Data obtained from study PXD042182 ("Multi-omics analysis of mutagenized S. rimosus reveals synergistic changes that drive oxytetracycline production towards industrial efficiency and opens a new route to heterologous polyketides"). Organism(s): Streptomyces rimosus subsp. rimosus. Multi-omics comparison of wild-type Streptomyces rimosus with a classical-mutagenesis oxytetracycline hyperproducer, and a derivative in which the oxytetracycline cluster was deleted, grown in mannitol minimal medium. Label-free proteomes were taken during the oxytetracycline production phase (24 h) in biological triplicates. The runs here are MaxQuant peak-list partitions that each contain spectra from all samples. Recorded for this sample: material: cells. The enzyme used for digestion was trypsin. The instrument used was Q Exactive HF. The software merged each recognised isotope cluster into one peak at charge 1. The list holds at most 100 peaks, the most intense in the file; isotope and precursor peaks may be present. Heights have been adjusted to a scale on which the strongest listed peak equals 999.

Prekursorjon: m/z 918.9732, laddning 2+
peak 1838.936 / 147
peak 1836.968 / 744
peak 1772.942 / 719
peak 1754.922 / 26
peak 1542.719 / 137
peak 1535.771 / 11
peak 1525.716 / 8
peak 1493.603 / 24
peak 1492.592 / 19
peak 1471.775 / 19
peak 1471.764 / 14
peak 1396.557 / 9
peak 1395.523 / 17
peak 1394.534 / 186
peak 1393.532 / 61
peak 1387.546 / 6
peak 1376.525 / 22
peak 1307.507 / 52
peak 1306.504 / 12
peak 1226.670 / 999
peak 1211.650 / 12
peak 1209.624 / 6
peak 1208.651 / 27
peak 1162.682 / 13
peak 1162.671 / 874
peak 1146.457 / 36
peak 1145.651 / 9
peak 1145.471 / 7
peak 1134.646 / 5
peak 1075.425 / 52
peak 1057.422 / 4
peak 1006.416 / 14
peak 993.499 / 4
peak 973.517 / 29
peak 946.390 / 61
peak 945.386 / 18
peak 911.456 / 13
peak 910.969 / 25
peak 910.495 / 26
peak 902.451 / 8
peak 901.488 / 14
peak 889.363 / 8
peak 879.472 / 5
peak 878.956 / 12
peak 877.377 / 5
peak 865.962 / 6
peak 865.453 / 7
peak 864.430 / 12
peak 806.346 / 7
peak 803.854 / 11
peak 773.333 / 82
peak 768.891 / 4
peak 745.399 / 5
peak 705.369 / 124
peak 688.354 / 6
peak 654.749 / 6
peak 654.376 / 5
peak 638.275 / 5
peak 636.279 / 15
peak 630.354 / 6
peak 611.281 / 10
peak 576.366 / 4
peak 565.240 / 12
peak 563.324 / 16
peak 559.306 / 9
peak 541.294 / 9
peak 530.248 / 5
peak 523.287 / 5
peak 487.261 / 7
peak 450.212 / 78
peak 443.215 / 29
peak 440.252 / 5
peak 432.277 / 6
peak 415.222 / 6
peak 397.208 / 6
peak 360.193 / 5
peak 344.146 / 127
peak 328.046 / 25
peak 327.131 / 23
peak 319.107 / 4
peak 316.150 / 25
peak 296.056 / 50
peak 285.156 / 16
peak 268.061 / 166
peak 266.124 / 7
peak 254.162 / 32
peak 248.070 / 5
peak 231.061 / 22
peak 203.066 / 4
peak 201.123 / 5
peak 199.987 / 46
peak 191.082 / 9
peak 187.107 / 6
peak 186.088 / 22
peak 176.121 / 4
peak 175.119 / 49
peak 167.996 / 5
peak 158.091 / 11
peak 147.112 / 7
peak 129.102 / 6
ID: NAVPNDPRPPM[Oxidation]VTSGLR, probability 90%
Modified residues: oxidation on M11
Theoretical neutral mass: 1835.9312 Da
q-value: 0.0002
Precursor neutral mass: 1835.932 Da
Peaks accounted for:
1226.67,y11
1162.67,y11-CH4SO
175.12,y1
973.52,y9
1208.65,y11-H2O
327.13,internal PND
186.09,b2
285.16,b3
864.43,b8
158.09,a2
1535.77,y14-NH3
611.28,b6
487.26,y9^2+
176.12,y1 isotope